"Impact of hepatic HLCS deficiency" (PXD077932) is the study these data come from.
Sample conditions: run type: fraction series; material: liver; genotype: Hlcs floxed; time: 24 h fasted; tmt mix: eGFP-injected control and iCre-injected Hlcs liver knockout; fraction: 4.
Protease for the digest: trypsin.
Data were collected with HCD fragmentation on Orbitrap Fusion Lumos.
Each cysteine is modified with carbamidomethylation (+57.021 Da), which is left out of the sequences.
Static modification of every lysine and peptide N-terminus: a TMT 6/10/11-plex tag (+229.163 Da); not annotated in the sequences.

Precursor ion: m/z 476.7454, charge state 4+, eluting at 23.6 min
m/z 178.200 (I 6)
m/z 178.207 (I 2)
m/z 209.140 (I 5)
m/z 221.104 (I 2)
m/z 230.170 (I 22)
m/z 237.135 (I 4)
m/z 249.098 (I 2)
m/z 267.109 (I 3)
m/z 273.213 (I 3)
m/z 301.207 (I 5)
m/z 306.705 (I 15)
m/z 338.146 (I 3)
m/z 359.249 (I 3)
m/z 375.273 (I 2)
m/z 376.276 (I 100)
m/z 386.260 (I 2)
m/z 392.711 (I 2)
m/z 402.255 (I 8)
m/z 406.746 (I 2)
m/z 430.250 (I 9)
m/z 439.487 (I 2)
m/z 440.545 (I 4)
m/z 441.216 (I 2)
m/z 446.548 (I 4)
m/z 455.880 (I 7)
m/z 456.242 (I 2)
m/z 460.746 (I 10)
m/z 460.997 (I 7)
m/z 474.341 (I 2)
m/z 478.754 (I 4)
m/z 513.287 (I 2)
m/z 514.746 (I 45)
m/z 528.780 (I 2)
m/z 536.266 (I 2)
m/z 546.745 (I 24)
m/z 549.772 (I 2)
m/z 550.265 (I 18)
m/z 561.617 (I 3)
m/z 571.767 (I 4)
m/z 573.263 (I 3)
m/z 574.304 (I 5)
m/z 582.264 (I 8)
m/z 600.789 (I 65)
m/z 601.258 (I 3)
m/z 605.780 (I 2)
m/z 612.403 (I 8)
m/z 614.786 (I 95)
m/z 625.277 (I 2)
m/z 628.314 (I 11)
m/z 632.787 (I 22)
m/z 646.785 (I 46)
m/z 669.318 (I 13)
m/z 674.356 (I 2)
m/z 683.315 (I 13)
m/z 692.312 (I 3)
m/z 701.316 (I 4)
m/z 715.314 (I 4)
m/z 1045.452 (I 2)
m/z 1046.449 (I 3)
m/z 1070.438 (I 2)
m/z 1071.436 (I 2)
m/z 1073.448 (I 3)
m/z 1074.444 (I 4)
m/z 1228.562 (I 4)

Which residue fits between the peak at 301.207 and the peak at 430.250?
For a gap of 129.043, the match is glutamate (E), with residue mass 129.043.

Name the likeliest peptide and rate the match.
#1 AEM[Oxidation]DREDAEHVK (confidence 0.99)

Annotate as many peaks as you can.
230.17	intact tag
273.21	a1
301.21	b1
306.71	y3 2+
338.15	internal AEH
359.25	y1-NH3
376.28	y1
402.26	a2
406.75	y5 2+
430.25	b2
460.75	precursor-CH4SO 4+
461.00	precursor-CH4SO 4+ isotope
513.29	b3-CH4SO
528.78	y7 2+
546.75	b7 2+
573.26	b8-H2O 2+
582.26	b8 2+
612.40	y3
628.31	b4-CH4SO
646.79	b9 2+
692.31	b4
715.31	b10 2+
1228.56	b9-CH4SO

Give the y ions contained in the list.
y1, y3, y5 and y7.

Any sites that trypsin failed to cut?
1, namely after R5.

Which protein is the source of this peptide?
Cadherin-1 (Cdh1, P09803), residues 548 to 559.

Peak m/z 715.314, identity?
The peak at m/z 715.314 is b10 2+: the first 10 residues (AEMDREDAEH), charge 2+.